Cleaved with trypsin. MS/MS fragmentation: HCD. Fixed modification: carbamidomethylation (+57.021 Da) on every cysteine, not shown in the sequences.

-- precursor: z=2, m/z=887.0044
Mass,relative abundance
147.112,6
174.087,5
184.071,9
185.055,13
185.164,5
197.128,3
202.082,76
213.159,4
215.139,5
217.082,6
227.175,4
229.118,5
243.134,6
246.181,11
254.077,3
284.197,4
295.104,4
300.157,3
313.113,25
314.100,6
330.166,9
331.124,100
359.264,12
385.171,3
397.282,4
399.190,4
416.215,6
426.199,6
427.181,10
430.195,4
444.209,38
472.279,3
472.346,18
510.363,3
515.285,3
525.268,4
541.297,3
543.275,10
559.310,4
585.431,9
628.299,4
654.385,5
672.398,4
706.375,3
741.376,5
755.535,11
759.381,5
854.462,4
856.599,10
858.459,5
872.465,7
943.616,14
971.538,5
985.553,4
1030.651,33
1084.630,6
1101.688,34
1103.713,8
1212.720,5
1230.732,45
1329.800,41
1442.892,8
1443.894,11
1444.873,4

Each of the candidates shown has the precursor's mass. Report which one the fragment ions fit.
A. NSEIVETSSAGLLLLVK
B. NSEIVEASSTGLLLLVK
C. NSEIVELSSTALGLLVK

NSEIVEASSTGLLLLVK, choice B. Matches (b and y ions) = 14 for A, 16 for B and 12 for C.

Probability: 99%
Assigned peaks: y1 = 147.11, a2 = 174.09, b2-H2O = 184.07, b2-NH3 = 185.06, IV-CO internal = 185.16, b2 = 202.08, IV internal = 213.16, EI-CO internal = 215.14, SE internal = 217.08, LL internal = 227.18, VE internal = 229.12, EI internal = 243.13, y2 = 246.18, GLL internal = 284.20, VEA internal = 300.16, b3-H2O = 313.11, b3-NH3 = 314.10, SEI internal = 330.17, b3 = 331.12, y3 = 359.26, GLLL internal = 397.28, a4 = 416.22, b4-H2O = 426.20, b4-NH3 = 427.18, b4 = 444.21, y4 = 472.35, a5 = 515.29, b5-H2O = 525.27, b5 = 543.28, y5 = 585.43, y7 = 755.54, y9 = 943.62, y10 = 1030.65, y11 = 1101.69, y12-H2O = 1212.72, y12 = 1230.73, y13 = 1329.80, y14 = 1442.89, y14+i = 1443.89